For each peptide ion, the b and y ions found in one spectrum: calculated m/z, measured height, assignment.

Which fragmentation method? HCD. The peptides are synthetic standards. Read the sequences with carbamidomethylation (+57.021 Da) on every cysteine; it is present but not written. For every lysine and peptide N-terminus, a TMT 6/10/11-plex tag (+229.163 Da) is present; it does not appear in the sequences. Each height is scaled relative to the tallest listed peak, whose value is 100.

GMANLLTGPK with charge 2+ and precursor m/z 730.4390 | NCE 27
530.350 (100.00) [y3]
631.398 (95.02) [y4]
473.328 (79.00) [y2]
716.396 (71.00) [b5]
829.480 (66.02) [b6]
744.482 (64.99) [y5]
930.528 (48.00) [b7]
376.276 (41.99) [y1]
603.312 (37.01) [b4]
489.269 (33.01) [b3]
987.549 (33.01) [b8]
418.232 (32.01) [b2]
857.566 (21.00) [y6]
287.192 (20.00) [b1]
971.609 (17.00) [y7]
1042.646 (17.00) [y8]
1084.602 (11.00) [b9]

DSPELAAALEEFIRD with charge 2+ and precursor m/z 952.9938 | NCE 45
345.197 (100.00) [b1]
658.325 (83.98) [b4]
771.409 (38.99) [b5]
432.229 (36.01) [b2]
842.446 (34.01) [b6]
913.483 (24.00) [b7]
984.520 (22.00) [b8]
550.298 (20.00) [y4]
679.341 (20.00) [y5]
290.146 (15.00) [y2]
403.230 (11.00) [y3]
1560.790 (8.00) [y14]
1247.663 (6.00) [y11]
1134.579 (5.00) [y10]
1473.758 (5.00) [y13]
992.505 (4.00) [y8]
1063.542 (4.00) [y9]
1097.604 (4.00) [b9]
529.282 (3.00) [b3]
808.384 (3.00) [y6]
921.468 (3.00) [y7]
532.275 (2.00) [y9(2+)]
1226.647 (2.00) [b10]

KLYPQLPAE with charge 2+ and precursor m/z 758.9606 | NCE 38
544.847 (100.00) [b5(2+)]
316.150 (32.01) [y3]
601.389 (26.00) [b6(2+)]
863.576 (18.99) [b3]
1088.687 (16.00) [b5]
700.512 (11.00) [b2]
219.098 (9.00) [y2]
480.818 (6.00) [b4(2+)]
1201.771 (6.00) [b6]
429.234 (5.00) [y4]
148.060 (2.00) [y1]
685.434 (2.00) [b8(2+)]
654.346 (1.00) [y6]

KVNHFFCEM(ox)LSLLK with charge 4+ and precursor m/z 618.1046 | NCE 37
489.360 (100.00) [y2]
376.276 (75.98) [y1]
760.908 (56.98) [b8(2+)]
689.476 (56.01) [y4]
469.303 (54.00) [b4(2+)]
616.371 (50.98) [b6(2+)]
507.608 (49.00) [b8(3+)]
542.837 (49.00) [b5(2+)]
602.444 (47.00) [y3]
556.619 (43.99) [b9(3+)]
834.426 (24.00) [b9(2+)]
696.387 (23.00) [b7(2+)]
464.593 (16.00) [b7(3+)]
557.293 (13.00) [y11(3+)]
802.560 (12.00) [y5]
411.250 (11.00) [b6(3+)]
362.227 (9.00) [b5(3+)]
400.773 (7.00) [b3(2+)]
835.436 (7.00) [y11(2+)]
313.204 (4.00) [b4(3+)]
800.539 (4.00) [b3]
587.428 (3.00) [b1]
890.968 (3.00) [b10(2+)]
937.598 (3.00) [b4]
623.325 (2.00) [b11(3+)]
1084.667 (2.00) [b5]
245.184 (1.00) [y2(2+)]
294.218 (1.00) [b1(2+)]
686.497 (1.00) [b2]
934.484 (1.00) [b11(2+)]
1078.638 (1.00) [y7]

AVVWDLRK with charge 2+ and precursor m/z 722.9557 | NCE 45
301.207 (100.00) [b1]
400.276 (93.02) [b2]
376.276 (79.98) [y1]
645.461 (75.98) [y3]
499.344 (49.00) [b3]
800.450 (47.00) [b5]
685.423 (7.00) [b4]
913.534 (6.00) [b6]
532.377 (5.00) [y2]
946.567 (4.00) [y5]
1045.636 (4.00) [y6]
1144.704 (4.00) [y7]
760.488 (3.00) [y4]

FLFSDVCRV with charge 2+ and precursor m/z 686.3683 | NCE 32
533.286 (100.00) [y4]
839.450 (77.98) [b5]
377.239 (47.00) [b1]
627.829 (33.01) [b8(2+)]
490.323 (32.01) [b2]
434.218 (22.00) [y3]
938.518 (17.00) [b6]
995.498 (17.00) [y8]
882.414 (14.00) [y7]
735.345 (12.00) [y6]
724.423 (6.00) [b4]
274.187 (5.00) [y2]
648.313 (5.00) [y5]
1098.549 (5.00) [b7]

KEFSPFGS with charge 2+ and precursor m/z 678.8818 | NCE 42
475.789 (100.00) [b4(2+)]
716.471 (33.33) [b2]
587.428 (24.72) [b1]
407.193 (21.50) [y4]
524.316 (21.50) [b5(2+)]
863.539 (20.42) [b3]
950.571 (18.28) [b4]
597.850 (17.20) [b6(2+)]
310.140 (12.90) [y3]
626.361 (7.53) [b7(2+)]
106.050 (5.37) [y1]
494.225 (5.37) [y5]
163.071 (4.30) [y2]

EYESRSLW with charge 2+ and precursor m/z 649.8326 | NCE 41
651.319 (100.00) [b3]
359.213 (77.00) [b1]
522.276 (66.02) [b2]
648.346 (56.01) [y5]
738.351 (43.99) [b4]
940.452 (42.99) [y7]
205.097 (37.99) [y1]
447.730 (28.00) [b5(2+)]
318.181 (9.00) [y2]
777.389 (8.00) [y6]
547.788 (7.00) [b7(2+)]
491.246 (6.00) [b6(2+)]
561.314 (6.00) [y4]
894.452 (6.00) [b5]

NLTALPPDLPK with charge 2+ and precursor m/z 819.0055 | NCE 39
629.382 (100.00) [b4]
473.328 (96.00) [y2]
895.545 (95.02) [y6]
742.466 (81.01) [b5]
376.276 (50.00) [y1]
586.413 (50.00) [y3]
558.345 (43.99) [b3]
344.213 (32.01) [b1]
457.297 (26.00) [b2]
798.492 (22.00) [y5]
448.276 (8.00) [y6(2+)]
701.440 (8.00) [y4]
540.337 (7.00) [y8(2+)]
1051.599 (7.00) [b8]
1008.629 (6.00) [y7]